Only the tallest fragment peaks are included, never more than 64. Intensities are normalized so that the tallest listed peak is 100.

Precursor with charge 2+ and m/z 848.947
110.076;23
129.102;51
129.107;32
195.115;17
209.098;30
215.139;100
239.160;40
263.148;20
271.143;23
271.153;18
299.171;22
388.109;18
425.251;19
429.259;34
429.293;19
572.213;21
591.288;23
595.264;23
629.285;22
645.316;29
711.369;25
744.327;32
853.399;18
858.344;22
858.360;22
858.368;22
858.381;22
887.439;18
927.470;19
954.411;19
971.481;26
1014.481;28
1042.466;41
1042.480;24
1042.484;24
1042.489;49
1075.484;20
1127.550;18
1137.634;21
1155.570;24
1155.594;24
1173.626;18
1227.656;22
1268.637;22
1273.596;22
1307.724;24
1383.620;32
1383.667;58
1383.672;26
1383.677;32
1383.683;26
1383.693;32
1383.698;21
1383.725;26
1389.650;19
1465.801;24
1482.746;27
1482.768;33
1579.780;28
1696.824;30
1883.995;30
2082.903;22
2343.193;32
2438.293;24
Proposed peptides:
  DIREDDNIAIIDVPV (99%)
Modifications: none | Matched intensity: 23% | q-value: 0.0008 | From protein: Integral membrane protein 2A (ITM2A, O43736) | Location: 116-130 | Organism: Homo sapiens | Order taken from the database: D1-D5, I8-A9
What each peak is: y2 (215.139), b12 (1383.677), b6 (744.327), a9 (1014.481), b14 (1579.780), b13 (1482.746), b10 (1155.570), b9 (1042.480), b7 (858.360), internal NIA (299.171), b11 (1268.637), b5 (629.285), b8-NH3 (954.411)

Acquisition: Sample: Homo sapiens. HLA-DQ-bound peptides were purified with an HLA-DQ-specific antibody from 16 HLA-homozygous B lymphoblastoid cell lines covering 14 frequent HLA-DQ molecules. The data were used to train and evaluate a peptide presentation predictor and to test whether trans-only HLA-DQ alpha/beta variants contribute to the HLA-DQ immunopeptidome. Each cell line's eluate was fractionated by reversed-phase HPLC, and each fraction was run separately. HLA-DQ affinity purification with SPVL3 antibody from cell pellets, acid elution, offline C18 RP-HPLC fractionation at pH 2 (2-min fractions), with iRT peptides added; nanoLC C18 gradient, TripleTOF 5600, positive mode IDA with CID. The peptides were measured without protease digestion. Tandem mass spectra were obtained on TripleTOF 5600.